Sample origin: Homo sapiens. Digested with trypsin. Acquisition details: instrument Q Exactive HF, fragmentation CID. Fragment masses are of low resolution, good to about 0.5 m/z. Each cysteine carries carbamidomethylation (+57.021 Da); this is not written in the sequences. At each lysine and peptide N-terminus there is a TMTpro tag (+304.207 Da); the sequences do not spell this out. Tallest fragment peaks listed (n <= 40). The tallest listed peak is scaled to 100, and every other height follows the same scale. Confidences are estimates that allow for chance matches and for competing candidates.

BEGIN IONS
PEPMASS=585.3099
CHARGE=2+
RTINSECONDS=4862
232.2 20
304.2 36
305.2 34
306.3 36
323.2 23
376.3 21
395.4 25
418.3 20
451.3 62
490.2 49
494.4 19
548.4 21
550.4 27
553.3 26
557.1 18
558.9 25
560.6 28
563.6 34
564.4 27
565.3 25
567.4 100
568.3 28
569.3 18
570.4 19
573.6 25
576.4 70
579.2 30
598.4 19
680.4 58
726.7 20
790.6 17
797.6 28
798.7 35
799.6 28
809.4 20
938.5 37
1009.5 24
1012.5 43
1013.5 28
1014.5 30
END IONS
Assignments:
232.2 y2
418.3 b1
490.2 y4
576.4 precursor-18^2+
680.4 b3
809.4 b4
938.5 b5
Interpretation: LFDEEGR (probable, 90%)
Modified residues: only the fixed ones | Calculated monoisotopic mass: 1168.6049 Da | Error: +0.3 ppm | Bond coverage: 4 of 6 | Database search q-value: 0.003 | Source protein: Ubinuclein-2 (UBN2, Q6ZU65) | Position in protein: 469-475 | Species: Homo sapiens | Residues the ladder does not order: F2-D3, G6-R7